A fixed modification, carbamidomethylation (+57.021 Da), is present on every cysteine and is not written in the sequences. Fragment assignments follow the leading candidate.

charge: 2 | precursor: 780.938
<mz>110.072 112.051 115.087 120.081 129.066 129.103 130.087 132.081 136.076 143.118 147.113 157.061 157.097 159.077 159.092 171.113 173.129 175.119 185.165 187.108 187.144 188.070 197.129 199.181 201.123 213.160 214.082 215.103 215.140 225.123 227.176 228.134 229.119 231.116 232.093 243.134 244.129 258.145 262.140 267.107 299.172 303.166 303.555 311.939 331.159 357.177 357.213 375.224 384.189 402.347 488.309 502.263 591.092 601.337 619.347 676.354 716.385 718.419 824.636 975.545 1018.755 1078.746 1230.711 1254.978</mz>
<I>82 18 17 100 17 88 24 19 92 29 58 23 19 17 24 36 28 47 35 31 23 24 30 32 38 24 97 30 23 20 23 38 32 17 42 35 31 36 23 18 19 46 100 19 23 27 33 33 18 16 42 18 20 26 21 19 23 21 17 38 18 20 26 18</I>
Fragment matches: y1-H2O 129.103, y1-NH3 130.087, y1 147.113, b2-H2O 157.061, b3-H2O 214.082, int GVA 228.134, b3 232.093, y2-H2O 244.129, int SAV 258.145, y2 262.140, int GVAA 299.172, a4 303.166, b4 331.159, y3-H2O 357.213, y3 375.224, b5-H2O 384.189, y4 488.309, y5-H2O 601.337, y5 619.347, y6 718.419, y9 975.545, y12 1230.711
Peptide call: SSGVAAISAVVMLLDK
Estimated probability: 99%
Other contenders: nothing close
PTMs: none; Molecular formula: C68H121N17O22S; Calculated mass: 1559.8593 Da; Cleavages seen: 9 of 15; Neutral mass: 1559.861 Da; Cleavage: one end was not made by the enzyme

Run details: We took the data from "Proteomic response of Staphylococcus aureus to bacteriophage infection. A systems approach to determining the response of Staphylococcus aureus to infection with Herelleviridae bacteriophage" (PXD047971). organism=Staphylococcus aureus. Sample conditions: strain: SA191REV (sequence type 239); material: cells; medium: LB. Cleaved with trypsin. Acquisition was done on Q Exactive HF.